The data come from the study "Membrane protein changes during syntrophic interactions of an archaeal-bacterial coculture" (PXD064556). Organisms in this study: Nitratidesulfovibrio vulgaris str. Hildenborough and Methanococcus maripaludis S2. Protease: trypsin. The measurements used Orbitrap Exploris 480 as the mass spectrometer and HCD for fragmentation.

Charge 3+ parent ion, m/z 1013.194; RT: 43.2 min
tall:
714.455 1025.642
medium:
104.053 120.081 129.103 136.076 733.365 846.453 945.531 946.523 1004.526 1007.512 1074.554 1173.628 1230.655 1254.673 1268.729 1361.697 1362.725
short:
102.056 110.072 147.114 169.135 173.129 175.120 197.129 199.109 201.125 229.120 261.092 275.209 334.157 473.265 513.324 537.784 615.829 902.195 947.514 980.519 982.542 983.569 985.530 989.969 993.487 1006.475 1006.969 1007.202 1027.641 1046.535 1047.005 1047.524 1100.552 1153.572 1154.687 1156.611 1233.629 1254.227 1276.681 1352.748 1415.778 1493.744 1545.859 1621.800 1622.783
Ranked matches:
* ARNIYDIVEVGMMEFNEPTIPQTIKK picked at isotope +1 (90%)
Modified residues: none | Intensity explained: 67% | Bonds covered: 14 of 25 | Neutral mass: 3036.560 Da (M+1 peak)
What each peak is:
102.06: Imm-E
104.05: Imm-M
120.08: Imm-F
129.10: y1-H2O
136.08: Imm-Y
147.11: y1
199.11: int(PT)
201.13: int(DI-CO)
229.12: int(DI)
261.09: int(ME)
275.21: y2
473.27: b8++
513.32: y9++
537.78: b9++
615.83: b11++
714.46: y6
733.37: b6
846.45: b7
945.53: b8
1006.48: b17++
1006.97: b17++ isotope
1007.20: prec-NH3+++
1025.64: y9
1046.54: y18++
1074.55: b9
1154.69: y10
1156.61: b10-NH3
1173.63: b10
1230.66: b11
1268.73: y11
1361.70: b12
1415.78: y12
1621.80: b14